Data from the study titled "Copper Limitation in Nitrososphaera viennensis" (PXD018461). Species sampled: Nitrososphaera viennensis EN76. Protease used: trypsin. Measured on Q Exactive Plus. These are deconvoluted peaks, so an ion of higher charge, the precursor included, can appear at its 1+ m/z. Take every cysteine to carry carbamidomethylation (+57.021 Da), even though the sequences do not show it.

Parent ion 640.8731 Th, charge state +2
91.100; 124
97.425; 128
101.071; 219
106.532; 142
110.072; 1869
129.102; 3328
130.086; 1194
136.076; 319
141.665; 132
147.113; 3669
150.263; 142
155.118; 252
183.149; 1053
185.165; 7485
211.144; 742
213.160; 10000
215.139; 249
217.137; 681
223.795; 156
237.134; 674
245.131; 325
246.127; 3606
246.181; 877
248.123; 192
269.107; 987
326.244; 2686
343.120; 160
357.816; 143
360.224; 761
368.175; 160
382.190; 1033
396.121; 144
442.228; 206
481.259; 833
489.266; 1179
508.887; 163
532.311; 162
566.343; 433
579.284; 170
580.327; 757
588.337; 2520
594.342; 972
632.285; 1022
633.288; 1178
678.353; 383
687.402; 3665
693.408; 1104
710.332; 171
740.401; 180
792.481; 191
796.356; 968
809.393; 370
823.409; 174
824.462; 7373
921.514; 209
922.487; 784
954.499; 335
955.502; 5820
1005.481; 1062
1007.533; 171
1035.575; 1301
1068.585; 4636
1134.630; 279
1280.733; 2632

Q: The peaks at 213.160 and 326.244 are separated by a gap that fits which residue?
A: The match is leucine or isoleucine (L/I): gap 113.084, residue mass 113.084.

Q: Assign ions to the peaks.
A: 147.113 [y1], 246.181 [y2], 360.224 [y3], 489.266 [y4], 588.337 [y5], 687.402 [y6], 824.462 [y7], 955.502 [y8], 1068.585 [y9], 213.160 [b2], 326.244 [b3], 594.342 [b5], 693.408 [b6], 792.481 [b7], 921.514 [b8], 1134.630 [b10], 129.102 [y1-H2O], 130.086 [y1-NH3], 185.165 [a2], 1280.733 [p], 217.137 [int. IM-CO], 237.134 [int. HV], 245.131 [int. IM], 269.107 [int. MH], 368.175 [int. MHV], 382.190 [int. IMH], 442.228 [int. VVEN], 481.259 [int. VIMH], 110.072 [imm. H]

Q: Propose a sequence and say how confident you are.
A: LVIMHVVENVK
Match probability: 99%
Could also be: none

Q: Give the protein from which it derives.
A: Putative universal stress family protein (NVIE_014840, A0A060HKA6), residues 40 to 50.